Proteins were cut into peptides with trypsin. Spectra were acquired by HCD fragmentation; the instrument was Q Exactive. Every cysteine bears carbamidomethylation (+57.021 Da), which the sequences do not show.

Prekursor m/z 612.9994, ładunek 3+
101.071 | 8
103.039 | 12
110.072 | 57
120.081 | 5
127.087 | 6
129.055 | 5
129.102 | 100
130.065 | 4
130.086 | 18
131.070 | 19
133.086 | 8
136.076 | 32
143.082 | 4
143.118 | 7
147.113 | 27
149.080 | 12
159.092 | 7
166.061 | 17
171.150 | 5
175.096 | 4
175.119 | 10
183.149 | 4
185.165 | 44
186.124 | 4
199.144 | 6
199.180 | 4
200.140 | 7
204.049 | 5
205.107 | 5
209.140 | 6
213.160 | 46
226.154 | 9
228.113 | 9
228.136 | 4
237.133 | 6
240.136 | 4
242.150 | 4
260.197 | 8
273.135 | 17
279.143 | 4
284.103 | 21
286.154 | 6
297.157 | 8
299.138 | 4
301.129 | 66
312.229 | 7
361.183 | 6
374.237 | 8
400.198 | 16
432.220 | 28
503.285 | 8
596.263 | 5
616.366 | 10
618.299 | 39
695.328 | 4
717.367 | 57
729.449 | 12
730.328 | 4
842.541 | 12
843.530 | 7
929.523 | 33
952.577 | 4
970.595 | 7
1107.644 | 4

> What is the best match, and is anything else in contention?
#1 YHVVACHQLLLENLK (prob. 0.99)

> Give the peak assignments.
  147.113 y1
  260.197 y2
  374.237 y3
  503.285 y4
  616.366 y5
  729.449 y6
  842.541 y7
  970.595 y8
  1107.644 y9
  301.129 b2
  400.198 b3
  730.328 b6
  129.102 y1-H2O
  130.086 y1-NH3
  952.577 y8-H2O
  273.135 a2
  101.071 imm Q
  110.072 imm H
  136.076 imm Y

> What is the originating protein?
Stabilin-2 (STAB2, Q8WWQ8), residues 1661 to 1675.

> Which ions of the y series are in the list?
y1, y2, y3, y4, y5, y6, y7, y8 and y9.

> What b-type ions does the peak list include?
b2, b3 and b6.

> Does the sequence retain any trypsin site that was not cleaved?
None.